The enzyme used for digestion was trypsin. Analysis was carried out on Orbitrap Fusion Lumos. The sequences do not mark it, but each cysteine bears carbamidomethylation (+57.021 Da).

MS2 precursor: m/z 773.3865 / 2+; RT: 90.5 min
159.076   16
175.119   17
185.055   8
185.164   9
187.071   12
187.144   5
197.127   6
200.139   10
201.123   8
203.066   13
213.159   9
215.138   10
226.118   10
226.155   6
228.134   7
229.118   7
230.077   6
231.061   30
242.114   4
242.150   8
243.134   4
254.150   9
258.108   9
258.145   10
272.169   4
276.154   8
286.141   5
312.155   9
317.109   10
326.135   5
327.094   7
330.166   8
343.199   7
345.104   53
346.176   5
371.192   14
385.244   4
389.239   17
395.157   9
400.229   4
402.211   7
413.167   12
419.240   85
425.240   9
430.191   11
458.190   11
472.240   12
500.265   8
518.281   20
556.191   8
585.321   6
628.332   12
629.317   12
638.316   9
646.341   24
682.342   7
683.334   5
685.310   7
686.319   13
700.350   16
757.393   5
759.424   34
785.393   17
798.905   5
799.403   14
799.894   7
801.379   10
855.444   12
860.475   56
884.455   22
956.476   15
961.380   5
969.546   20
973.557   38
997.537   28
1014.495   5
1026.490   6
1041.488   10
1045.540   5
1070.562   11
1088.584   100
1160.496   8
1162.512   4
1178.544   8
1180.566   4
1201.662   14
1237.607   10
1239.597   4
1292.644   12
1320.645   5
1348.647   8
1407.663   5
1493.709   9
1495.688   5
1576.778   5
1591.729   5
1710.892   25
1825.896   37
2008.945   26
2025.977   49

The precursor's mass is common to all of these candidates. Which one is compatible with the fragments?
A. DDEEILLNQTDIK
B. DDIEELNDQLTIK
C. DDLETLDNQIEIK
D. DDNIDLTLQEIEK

Pick D, DDNIDLTLQEIEK.

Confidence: 99%
Matched peaks: 203.066 [a2], 231.061 [b2], 258.145 [y2-H2O], 276.154 [y2], 312.155 [int(DLT-H2O)], 317.109 [a3], 327.094 [b3-H2O], 330.166 [int(DLT)], 343.199 [int(TLQ)], 345.104 [b3], 371.192 [int(LQE)], 389.239 [y3], 430.191 [a4], 458.190 [b4], 472.240 [int(TLQE)], 518.281 [y4], 556.191 [b5-NH3], 628.332 [y5-H2O], 629.317 [y5-NH3], 646.341 [y5], 759.424 [y6], 860.475 [y7], 973.557 [y8], 1088.584 [y9], 1201.662 [y10]